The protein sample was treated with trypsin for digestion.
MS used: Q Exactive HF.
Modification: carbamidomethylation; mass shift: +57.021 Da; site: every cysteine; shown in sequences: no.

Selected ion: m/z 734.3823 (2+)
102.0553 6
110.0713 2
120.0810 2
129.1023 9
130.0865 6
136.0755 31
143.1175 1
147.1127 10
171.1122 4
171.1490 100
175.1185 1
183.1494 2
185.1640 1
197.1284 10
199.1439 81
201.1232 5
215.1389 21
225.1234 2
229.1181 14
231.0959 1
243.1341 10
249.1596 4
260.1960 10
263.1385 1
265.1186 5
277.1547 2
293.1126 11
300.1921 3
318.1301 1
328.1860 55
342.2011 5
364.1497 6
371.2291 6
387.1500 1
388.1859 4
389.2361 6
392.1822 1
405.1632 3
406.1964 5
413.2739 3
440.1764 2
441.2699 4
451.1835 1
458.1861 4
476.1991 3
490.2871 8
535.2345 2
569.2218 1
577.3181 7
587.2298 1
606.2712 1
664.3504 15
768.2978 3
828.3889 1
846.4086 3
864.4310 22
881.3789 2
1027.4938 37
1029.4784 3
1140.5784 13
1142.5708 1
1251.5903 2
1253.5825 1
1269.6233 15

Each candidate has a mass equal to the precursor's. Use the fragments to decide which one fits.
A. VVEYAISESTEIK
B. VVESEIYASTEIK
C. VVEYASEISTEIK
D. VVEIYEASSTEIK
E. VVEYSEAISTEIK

Answer: D
Count the b and y ions that match: 9 for A, 9 for B, 9 for C, 13 for D and 9 for E.

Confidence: 99%
Ions assigned: 102.0553 -> immonium E | 129.1023 -> y1-H2O | 130.0865 -> y1-NH3 | 136.0755 -> immonium Y | 147.1127 -> y1 | 171.1490 -> a2 | 199.1439 -> b2 | 201.1232 -> internal VE-CO | 215.1389 -> internal EI-CO | 225.1234 -> internal EI-H2O | 229.1181 -> internal VE | 231.0959 -> internal TE | 243.1341 -> internal EI | 249.1596 -> internal IY-CO | 260.1960 -> y2 | 265.1186 -> internal YE-CO | 277.1547 -> internal IY | 293.1126 -> internal YE | 300.1921 -> a3 | 318.1301 -> internal STE | 328.1860 -> b3 | 342.2011 -> internal VEI | 364.1497 -> internal YEA | 371.2291 -> y3-H2O | 388.1859 -> internal EIY-H2O | 389.2361 -> y3 | 405.1632 -> internal SSTE | 406.1964 -> internal EIY | 413.2739 -> a4 | 441.2699 -> b4 | 451.1835 -> internal YEAS | 490.2871 -> y4 | 577.3181 -> y5 | 664.3504 -> y6 | 864.4310 -> y8 | 1027.4938 -> y9 | 1140.5784 -> y10 | 1269.6233 -> y11